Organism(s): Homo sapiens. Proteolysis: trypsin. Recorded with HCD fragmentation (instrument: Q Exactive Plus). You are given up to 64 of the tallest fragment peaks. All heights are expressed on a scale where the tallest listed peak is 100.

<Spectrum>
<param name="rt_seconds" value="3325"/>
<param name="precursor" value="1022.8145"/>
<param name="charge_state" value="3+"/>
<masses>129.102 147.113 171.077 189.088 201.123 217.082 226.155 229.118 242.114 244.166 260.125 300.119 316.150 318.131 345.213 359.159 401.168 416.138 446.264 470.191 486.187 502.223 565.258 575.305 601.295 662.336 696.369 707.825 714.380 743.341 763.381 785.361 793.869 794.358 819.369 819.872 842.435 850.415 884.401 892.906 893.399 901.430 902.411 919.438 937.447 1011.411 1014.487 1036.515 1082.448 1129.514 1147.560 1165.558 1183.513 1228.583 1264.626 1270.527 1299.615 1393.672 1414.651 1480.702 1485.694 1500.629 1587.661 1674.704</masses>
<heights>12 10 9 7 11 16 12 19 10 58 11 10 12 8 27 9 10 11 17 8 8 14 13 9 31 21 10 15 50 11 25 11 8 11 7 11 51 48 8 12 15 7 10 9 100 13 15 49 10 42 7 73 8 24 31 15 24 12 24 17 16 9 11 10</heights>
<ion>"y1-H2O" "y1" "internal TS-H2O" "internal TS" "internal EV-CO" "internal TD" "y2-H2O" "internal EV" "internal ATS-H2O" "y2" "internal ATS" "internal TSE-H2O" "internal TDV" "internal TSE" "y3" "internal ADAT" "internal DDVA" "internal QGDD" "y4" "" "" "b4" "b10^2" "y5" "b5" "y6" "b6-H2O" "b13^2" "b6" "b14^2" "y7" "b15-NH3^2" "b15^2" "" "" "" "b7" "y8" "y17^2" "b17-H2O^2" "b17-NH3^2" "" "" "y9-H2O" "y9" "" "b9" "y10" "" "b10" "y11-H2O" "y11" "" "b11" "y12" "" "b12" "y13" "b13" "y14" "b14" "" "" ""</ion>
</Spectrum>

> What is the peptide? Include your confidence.
ERTDVIQGDDVADATSEVEVSSTSETTPK - 99%